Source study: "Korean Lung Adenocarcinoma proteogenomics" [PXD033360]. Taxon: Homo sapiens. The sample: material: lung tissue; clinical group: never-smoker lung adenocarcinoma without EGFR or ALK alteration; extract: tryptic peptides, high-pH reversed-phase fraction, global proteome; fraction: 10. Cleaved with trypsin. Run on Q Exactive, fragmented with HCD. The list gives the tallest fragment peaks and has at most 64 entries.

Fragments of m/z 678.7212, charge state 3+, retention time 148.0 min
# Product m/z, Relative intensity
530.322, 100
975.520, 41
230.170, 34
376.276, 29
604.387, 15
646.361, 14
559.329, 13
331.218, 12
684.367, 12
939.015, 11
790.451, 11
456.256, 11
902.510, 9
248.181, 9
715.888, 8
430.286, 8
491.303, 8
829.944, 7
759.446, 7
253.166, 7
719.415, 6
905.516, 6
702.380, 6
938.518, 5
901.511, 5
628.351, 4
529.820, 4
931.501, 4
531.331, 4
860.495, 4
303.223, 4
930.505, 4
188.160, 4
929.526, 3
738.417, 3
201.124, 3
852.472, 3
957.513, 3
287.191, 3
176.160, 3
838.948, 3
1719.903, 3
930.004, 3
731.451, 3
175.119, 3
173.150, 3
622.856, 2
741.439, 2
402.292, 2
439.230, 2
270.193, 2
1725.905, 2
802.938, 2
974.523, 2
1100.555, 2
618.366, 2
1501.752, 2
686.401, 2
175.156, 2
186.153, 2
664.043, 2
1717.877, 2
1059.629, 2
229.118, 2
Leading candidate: [+229.1629]-TVESITDIRADIDK[+229.1629] (confidence 0.99)
Modified residues: a TMT 6/10/11-plex tag on the N-terminus and a TMT 6/10/11-plex tag on K14; Molecular formula: C82[13C]8H154N20[15N]2O30; Share of listed intensity explained: 75%; Bond coverage: 12 of 13
Ions assigned: 201.124 is internal SI, 229.118 is internal VE, 230.170 is whole tag, 270.193 is internal IR, 303.223 is a1, 331.218 is b1, 376.276 is y1, 402.292 is a2, 430.286 is b2, 456.256 is internal DIRA, 491.303 is y2, 530.322 is y7++, 531.331 is a3, 559.329 is b3, 604.387 is y3, 618.366 is a4, 622.856 is b9++, 628.351 is b4-H2O, 646.361 is b4, 715.888 is b11++, 719.415 is y4, 731.451 is a5, 738.417 is y11++, 741.439 is b5-H2O, 759.446 is b5, 790.451 is y5, 802.938 is y12++, 829.944 is b13++, 852.472 is y13++, 860.495 is b6, 929.526 is y6-NH3, 957.513 is b7-H2O, 975.520 is b7, 1059.629 is y7